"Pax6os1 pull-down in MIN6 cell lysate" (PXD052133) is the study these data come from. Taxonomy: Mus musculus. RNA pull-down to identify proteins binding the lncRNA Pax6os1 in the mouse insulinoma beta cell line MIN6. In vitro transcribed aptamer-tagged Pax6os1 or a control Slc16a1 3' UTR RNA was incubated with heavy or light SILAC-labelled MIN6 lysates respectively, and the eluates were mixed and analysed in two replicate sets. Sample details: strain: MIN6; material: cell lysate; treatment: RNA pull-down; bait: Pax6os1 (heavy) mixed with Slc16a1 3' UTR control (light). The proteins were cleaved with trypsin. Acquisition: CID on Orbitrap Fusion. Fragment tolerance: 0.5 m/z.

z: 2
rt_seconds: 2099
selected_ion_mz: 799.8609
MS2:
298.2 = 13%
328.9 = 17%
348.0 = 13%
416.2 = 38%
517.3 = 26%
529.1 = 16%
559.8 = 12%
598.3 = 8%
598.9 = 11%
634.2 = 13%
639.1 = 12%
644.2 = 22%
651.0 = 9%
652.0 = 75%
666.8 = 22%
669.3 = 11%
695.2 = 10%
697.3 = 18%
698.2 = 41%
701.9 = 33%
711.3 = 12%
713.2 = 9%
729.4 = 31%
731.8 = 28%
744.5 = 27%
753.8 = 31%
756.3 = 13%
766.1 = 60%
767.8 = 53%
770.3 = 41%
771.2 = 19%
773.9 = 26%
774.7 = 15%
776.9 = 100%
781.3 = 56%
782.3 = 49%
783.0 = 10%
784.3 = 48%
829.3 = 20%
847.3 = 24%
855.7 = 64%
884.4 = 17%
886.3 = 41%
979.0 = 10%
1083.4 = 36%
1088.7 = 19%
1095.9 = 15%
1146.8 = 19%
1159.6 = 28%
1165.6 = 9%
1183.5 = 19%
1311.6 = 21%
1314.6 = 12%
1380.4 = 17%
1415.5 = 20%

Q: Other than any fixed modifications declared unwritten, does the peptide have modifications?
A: Yes. Modification(s): oxidation on M5 and a heavy SILAC label on R14.

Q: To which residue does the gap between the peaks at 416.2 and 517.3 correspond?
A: Measured gap 101.1 versus residue mass 101.0: a match to threonine (T).

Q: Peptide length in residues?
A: It contains 14 residues.

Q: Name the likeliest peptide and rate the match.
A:
* FYEQM(+15.99)NGPVTSGSR(+10.01) (confidence 99%)

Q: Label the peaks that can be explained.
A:
  416.2 y4
  517.3 y5
  598.3 y6-18
  697.3 b5-18
  698.2 b5-17
  713.2 y7
  770.3 y8
  771.2 y8 13C
  829.3 b6
  884.4 y9
  886.3 b7
  1159.6 y11
  1165.6 b10-18
  1183.5 b10

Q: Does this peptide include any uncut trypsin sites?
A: It has none.

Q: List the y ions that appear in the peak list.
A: y4, y5, y7, y8, y9 and y11.

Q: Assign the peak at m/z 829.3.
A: m/z 829.3 is assigned as b6, that is, the first 6 residues (FYEQMN), charge 1+.